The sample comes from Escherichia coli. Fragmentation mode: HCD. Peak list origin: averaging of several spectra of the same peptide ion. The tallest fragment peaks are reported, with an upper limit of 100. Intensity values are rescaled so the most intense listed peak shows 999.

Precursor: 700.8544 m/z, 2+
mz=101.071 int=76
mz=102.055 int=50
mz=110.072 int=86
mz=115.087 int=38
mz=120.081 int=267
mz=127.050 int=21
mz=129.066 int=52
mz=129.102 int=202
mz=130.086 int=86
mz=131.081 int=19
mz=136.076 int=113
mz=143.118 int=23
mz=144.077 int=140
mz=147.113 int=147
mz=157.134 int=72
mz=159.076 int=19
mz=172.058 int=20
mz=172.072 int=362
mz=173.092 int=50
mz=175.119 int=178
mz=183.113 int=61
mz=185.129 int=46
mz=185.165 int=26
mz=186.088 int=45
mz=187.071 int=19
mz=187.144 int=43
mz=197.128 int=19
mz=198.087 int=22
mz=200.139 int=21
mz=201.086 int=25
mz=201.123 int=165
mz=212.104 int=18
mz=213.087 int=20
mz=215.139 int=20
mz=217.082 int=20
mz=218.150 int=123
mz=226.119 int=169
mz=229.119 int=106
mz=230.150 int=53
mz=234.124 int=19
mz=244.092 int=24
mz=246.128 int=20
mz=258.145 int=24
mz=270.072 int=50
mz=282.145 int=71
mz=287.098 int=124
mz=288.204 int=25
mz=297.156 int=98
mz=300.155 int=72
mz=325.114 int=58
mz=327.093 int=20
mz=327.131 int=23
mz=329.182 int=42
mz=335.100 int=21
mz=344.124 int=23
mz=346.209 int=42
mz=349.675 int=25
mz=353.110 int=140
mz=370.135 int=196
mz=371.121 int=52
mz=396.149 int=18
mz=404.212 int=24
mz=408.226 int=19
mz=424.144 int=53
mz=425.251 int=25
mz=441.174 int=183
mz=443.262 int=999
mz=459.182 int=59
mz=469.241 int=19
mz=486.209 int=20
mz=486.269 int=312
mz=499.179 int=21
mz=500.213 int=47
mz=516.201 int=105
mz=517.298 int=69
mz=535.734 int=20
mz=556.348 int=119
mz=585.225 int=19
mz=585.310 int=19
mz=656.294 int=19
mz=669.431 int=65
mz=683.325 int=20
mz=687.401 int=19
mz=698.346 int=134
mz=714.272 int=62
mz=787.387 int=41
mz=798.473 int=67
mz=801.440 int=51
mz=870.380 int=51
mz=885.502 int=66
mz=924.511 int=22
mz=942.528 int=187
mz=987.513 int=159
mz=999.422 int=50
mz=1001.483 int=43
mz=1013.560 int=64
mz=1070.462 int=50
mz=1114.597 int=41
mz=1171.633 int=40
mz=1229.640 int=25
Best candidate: [Carbamyl]-QDTAGSELLPQAK
Posterior probability: 99%
Elemental formula: C58H97N17O23 | Intensity explained: 58% | Protein match: Uncharacterized protein YbiB (ybiB, P30177)
Labelled peaks:
m/z 101.071: imm Q
m/z 102.055: imm E
m/z 129.066: int. AG
m/z 129.102: y1-H2O
m/z 130.086: y1-NH3
m/z 144.077: a1
m/z 147.113: y1
m/z 172.072: b1
m/z 173.092: int. TA
m/z 200.139: y2-H2O
m/z 201.123: y2-NH3
m/z 217.082: int. DT
m/z 218.150: y2
m/z 226.119: int. PQ
m/z 270.072: b2-NH3
m/z 287.098: b2
m/z 297.156: int. PQA
m/z 329.182: y3-NH3
m/z 346.209: y3
m/z 370.135: b3-H2O
m/z 371.121: b3-NH3
m/z 425.251: y4-H2O
m/z 441.174: b4-H2O
m/z 443.262: y4
m/z 459.182: b4
m/z 499.179: b5-NH3
m/z 516.201: b5
m/z 556.348: y5
m/z 585.225: b6-H2O
m/z 669.431: y6
m/z 714.272: b7-H2O
m/z 798.473: y7
m/z 885.502: y8
m/z 924.511: y9-H2O
m/z 942.528: y9
m/z 1013.560: y10
m/z 1114.597: y11
m/z 1229.640: y12